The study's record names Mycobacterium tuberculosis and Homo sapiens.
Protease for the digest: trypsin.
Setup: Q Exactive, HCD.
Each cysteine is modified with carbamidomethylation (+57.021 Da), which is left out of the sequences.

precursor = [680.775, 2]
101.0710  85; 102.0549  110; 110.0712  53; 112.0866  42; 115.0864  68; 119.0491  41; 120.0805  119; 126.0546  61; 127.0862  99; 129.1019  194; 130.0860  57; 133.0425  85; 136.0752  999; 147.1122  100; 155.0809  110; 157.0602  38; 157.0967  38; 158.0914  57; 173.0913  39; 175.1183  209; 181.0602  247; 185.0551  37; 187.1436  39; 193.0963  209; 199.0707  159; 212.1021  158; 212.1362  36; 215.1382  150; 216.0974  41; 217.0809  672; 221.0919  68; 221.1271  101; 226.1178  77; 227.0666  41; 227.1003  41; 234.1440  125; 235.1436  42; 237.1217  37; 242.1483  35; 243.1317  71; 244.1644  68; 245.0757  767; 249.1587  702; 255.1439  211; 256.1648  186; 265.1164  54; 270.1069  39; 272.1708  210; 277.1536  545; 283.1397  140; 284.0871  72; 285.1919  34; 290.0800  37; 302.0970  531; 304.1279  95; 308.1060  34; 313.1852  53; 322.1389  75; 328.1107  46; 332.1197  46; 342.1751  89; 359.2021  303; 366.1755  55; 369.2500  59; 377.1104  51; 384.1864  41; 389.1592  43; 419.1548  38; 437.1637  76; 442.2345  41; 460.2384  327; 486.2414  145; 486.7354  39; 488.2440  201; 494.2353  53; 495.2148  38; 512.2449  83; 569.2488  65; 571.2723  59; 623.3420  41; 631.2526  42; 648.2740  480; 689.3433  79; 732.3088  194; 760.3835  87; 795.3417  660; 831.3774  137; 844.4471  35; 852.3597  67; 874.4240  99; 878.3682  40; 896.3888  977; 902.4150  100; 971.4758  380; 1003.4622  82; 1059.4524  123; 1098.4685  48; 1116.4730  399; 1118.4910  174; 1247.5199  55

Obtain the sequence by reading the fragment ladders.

At charge 2+, a precursor m/z of 680.775 gives a neutral mass of 1359.535 Da.

The y series goes from the C-terminus, and its starting value is water plus a proton (19.018):
y1 175.1183: +156.1005 = R
y2 272.1708: +97.0525 = P
y3 359.2021: +87.0313 = S
y4 488.2440: +129.0419 = E
y5 648.2740: +160.0300 = C(+57.02)
y6 795.3417: +147.0677 = F
y7 896.3888: +101.0471 = T
y8 1059.4524: +163.0636 = Y
y9 1116.4730: +57.0206 = G
Beyond the last y ion, up to the whole peptide (MH+): 244.07 = maybe D + E, or M(+15.99) + P; order not shown

Here is the b series, read from the N-terminus and starting from a proton (1.007):
b2 245.0757: +244.0684 = maybe D + E, or M(+15.99) + P; order not shown
b3 302.0970: +57.0213 = G

The steps fix <gap 244.0684>GYTFCESPR, where a mass stands for residues that they leave open.

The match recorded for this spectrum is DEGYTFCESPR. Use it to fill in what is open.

- DE: calculated 244.070, observed 244.0684
Whole peptide: calculated 1359.540 Da, measured 1359.535.

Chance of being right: 0.99
What each peak is:
  136.0752 immonium Y
  896.3888 y(7)
  245.0757 b(2)
  217.0809 a(2)
  795.3417 y(6)
  302.0970 b(3)
  648.2740 y(5)
  1116.4730 y(9)
  359.2021 y(3)
  255.1439 y(2)-NH3
  272.1708 y(2)
  193.0963 int GY-CO
  175.1183 y(1)
  488.2440 y(4)
  1059.4524 y(8)
  120.0805 immonium F
  102.0549 immonium E
  304.1279 int GYT-H2O
  342.1751 y(3)-NH3
  133.0425 immonium C(cam)
  322.1389 int GYT
  284.0871 b(3)-H2O
  221.0919 int GY
  158.0914 y(1)-NH3
  265.1164 int YT
  377.1104 int CES
  1098.4685 y(9)-H2O
  631.2526 y(5)-NH3
  112.0866 immonium R-NH3
  227.0666 b(2)-H2O
  290.0800 int CE
  237.1217 int YT-CO
  308.1060 int FC